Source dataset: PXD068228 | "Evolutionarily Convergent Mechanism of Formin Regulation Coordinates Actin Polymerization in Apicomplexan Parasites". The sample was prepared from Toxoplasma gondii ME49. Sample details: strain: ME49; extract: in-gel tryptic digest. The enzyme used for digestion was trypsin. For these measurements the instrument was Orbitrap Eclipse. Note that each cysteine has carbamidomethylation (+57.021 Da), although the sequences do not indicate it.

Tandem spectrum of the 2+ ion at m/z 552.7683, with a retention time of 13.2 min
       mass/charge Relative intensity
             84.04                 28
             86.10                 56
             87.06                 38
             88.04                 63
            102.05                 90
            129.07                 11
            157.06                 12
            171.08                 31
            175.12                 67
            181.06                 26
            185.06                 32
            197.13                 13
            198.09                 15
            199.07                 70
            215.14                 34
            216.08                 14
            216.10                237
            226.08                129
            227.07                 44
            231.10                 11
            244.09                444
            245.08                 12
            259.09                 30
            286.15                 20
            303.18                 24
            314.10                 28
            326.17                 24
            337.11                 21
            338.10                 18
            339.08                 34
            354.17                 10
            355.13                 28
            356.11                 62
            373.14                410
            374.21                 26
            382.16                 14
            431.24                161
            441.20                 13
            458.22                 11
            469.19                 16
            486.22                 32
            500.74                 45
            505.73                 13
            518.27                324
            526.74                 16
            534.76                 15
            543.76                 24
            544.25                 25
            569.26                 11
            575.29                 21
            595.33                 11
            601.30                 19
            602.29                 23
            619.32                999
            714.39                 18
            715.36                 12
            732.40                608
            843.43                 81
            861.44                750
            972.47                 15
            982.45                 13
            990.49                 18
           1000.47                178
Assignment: NEEITSGAQR
Conf.: 99%
Modified residues: none
Chemical formula: C43H73N15O19
Calculated monoisotopic mass: 1103.5207 Da
Error: +1.2 ppm
Bonds covered: 9 of 9
From protein: aspartate--tRNA ligase (TGME49_202530, S8F9A0)
Protein's organism: Toxoplasma gondii
Order not fixed by the main ion series: none
Peaks accounted for: 84.04 -> immonium E-H2O, 86.10 -> immonium L/I, 87.06 -> a1, 102.05 -> immonium E, 129.07 -> int GA, 175.12 -> y1, 197.13 -> int IT-H2O, 215.14 -> int IT, 216.10 -> a2, 226.08 -> b2-H2O, 227.07 -> b2-NH3, 231.10 -> int EE-CO, 244.09 -> b2, 259.09 -> int EE, 286.15 -> y2-NH3, 303.18 -> y2, 355.13 -> b3-H2O, 356.11 -> b3-NH3, 373.14 -> b3, 374.21 -> y3, 431.24 -> y4, 458.22 -> a4, 469.19 -> b4-NH3, 486.22 -> b4, 518.27 -> y5, 543.76 -> precursor-H2O++, 601.30 -> y6-H2O, 602.29 -> y6-NH3, 619.32 -> y6, 714.39 -> y7-H2O, 732.40 -> y7, 843.43 -> y8-H2O, 861.44 -> y8, 972.47 -> y9-H2O, 990.49 -> y9